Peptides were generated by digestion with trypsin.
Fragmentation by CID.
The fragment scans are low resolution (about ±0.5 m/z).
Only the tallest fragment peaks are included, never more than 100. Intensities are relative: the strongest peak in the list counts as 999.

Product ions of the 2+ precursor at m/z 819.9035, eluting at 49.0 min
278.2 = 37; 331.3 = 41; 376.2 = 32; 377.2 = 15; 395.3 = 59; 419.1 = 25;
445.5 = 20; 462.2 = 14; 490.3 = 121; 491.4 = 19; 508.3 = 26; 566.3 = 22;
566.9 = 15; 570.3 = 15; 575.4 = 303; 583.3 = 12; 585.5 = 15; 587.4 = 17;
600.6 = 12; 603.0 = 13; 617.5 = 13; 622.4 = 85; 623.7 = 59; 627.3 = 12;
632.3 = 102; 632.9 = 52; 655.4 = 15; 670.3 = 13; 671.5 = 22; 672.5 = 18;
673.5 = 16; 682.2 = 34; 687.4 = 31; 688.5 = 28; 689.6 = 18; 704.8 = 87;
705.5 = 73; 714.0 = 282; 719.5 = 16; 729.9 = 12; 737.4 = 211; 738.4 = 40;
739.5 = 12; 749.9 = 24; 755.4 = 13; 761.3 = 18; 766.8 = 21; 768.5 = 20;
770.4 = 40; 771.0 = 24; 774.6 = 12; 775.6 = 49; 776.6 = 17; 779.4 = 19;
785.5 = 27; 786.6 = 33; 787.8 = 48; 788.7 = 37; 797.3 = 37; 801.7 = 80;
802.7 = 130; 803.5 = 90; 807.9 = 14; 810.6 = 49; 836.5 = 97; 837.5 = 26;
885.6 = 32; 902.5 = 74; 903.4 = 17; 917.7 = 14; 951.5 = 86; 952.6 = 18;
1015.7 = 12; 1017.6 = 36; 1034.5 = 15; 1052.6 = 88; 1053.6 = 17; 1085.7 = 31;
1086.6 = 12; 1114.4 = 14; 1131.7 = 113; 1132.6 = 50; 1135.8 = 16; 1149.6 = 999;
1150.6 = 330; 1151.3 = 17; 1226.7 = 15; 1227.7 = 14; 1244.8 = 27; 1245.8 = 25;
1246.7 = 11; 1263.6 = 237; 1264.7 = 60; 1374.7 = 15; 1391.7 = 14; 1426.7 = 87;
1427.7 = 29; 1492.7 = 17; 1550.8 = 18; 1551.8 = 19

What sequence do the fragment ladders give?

In neutral form, the 2+ precursor at m/z 819.9035 has a mass of 1637.792 Da.

y ladder from the C-terminus, baseline water + proton = 19.018:
y? 395.3: +376.3 = a gap, not read here
y? 508.3: +113.0 = L/I
y? 622.4: +114.1 = N
y? 737.4: +115.0 = D
y? 836.5: +99.1 = V
y? 951.5: +115.0 = D
y? 1052.6: +101.1 = T
y? 1149.6: +97.0 = P
y? 1263.6: +114.0 = N
y? 1426.7: +163.1 = Y
What remains between the final y ion and the whole peptide (MH+)? 212.1 = tentatively D + P, or L/I + V, order unknown

Take a proton (1.007) as the start and read the b series from the N-terminus:
b? 376.2: +375.2 = a gap, not read here
b? 490.3: +114.1 = N
b? 902.5: +412.2 = a gap, not read here
b? 1017.6: +115.1 = D
b? 1131.7: +114.1 = N
b? 1244.8: +113.1 = L/I
The gap from the last b ion to the whole peptide (MH+, less water) is 376.0, which corresponds to a gap, not read here

The steps fix [212.1 Da]YNPTDVDNL[376.3 Da], where a mass stands for residues that they leave open. Leu and Ile weigh the same, so both are written L.

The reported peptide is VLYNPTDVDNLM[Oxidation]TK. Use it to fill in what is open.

212.1 Da is VL, whose residues add up to 212.152.
376.3 Da is M[Oxidation]TK, whose residues add up to 376.178.
The whole peptide comes to 1637.797 Da, against 1637.792 measured.

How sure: 0.99
Peak assignments:
ion	m/z
b3	376.2
y3	395.3
b4	490.3
y4	508.3
y10²⁺	575.4
y5	622.4
y11²⁺	632.3
b6-NH3	671.5
y12-H2O²⁺	704.8
y12²⁺	714.0
y6	737.4
y6 iso1	738.4
y13²⁺	770.4
b7-H2O	785.5
y7	836.5
y7 iso1	837.5
b8-NH3	885.6
b8	902.5
b8 iso1	903.4
y8	951.5
y8 iso1	952.6
b9	1017.6
y9	1052.6
y9 iso1	1053.6
b10	1131.7
y10	1149.6
y10 iso1	1150.6
b11	1244.8
b11 iso1	1245.8
y11	1263.6
y11 iso1	1264.7
y12	1426.7
y12 iso1	1427.7